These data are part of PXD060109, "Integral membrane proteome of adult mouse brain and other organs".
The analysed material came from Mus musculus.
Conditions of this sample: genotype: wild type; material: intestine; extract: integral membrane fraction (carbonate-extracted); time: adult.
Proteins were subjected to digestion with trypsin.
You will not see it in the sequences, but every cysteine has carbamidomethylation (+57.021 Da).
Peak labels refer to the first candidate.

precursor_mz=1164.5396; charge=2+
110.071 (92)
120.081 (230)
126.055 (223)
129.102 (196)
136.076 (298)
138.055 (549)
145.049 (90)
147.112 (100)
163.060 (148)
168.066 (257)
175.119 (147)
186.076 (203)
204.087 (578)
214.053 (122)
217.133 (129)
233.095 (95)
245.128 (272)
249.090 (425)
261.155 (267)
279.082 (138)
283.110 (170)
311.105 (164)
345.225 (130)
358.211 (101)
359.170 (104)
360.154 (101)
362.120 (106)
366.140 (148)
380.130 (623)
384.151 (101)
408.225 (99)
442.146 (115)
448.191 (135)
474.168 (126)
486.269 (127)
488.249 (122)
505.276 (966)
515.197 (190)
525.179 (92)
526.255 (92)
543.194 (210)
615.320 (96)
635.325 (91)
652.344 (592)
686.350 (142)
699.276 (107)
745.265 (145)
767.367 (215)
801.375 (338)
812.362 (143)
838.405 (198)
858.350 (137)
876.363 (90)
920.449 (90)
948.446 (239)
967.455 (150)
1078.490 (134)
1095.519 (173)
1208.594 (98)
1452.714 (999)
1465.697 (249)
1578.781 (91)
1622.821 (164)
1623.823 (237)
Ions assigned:
147.11: y1 +K
261.16: y2 +N
408.23: y3 +F
505.28: y4 +P
652.34: y5 +F
767.37: y6 +D
838.41: y7 +A
967.46: y8 +E
1095.52: y9 +Q
1208.59: y10 +I
1452.71: y12 +PF
1622.82: y14 +GL
249.09: b2 +TM[+15.9949]
380.13: b3 +M
543.19: b4 +Y
876.36: b7 +YGL
129.10: y1-H2O
488.25: y4-NH3
635.33: y5-NH3
1078.49: y9-NH3
362.12: b3-H2O
525.18: b4-H2O
699.28: b6-CH4SO
745.27: b6-H2O
812.36: b7-CH4SO
858.35: b7-H2O
515.20: a4
217.13: internal-PF-CO
245.13: internal-PF
279.08: internal-M[+15.9949]M
358.21: internal-LPF
359.17: internal-PFN
360.15: internal-DFP
442.15: internal-M[+15.9949]MY
486.27: internal-PFIQ
686.35: internal-PFIQEA
120.08: Imm-F
136.08: Imm-Y
1623.82: y14 iso1
Interpretation: TM[+15.9949]MYYGLPFIQEADFPFNK
Posterior probability: 0.60
Lower-ranked matches: TMM[+15.9949]YYGLPFIQEADFPFNK, probability 0.40
The peaks do not settle the modification site.
Neutral mass: 2327.065 Da